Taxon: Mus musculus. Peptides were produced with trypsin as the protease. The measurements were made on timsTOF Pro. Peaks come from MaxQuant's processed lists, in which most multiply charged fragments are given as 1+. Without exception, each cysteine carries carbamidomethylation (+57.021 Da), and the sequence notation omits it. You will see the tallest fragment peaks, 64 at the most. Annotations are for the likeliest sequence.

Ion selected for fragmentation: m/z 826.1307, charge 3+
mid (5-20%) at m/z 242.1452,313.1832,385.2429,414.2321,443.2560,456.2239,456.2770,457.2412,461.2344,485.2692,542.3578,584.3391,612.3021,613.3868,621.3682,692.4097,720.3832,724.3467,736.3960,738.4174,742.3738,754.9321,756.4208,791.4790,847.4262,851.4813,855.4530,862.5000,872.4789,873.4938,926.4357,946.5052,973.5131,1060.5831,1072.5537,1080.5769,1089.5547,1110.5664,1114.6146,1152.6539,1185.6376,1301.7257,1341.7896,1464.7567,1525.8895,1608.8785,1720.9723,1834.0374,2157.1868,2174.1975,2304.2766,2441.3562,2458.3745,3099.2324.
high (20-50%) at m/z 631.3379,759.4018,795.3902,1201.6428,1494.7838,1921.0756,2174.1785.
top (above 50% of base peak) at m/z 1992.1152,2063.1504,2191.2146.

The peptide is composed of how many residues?
It contains 24 residues.

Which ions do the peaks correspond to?
385.2429  int. ASLI
414.2321  b4
461.2344  y4
485.2692  b5
631.3379  y6
738.4174  b8-H2O
742.3738  y7-NH3
756.4208  b8
759.4018  y7
855.4530  y8-NH3
872.4789  y8
1114.6146  y10
1152.6539  y22^2
1201.6428  y11
1494.7838  y14
1720.9723  y16
1834.0374  y17
1921.0756  y18
1992.1152  y19
2063.1504  y20
2174.1785  y21-NH3
2191.2146  y21
2304.2766  y22

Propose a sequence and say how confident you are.
ATLQAASLILGHVSELLQGIDQAK
Assignment confidence: 99%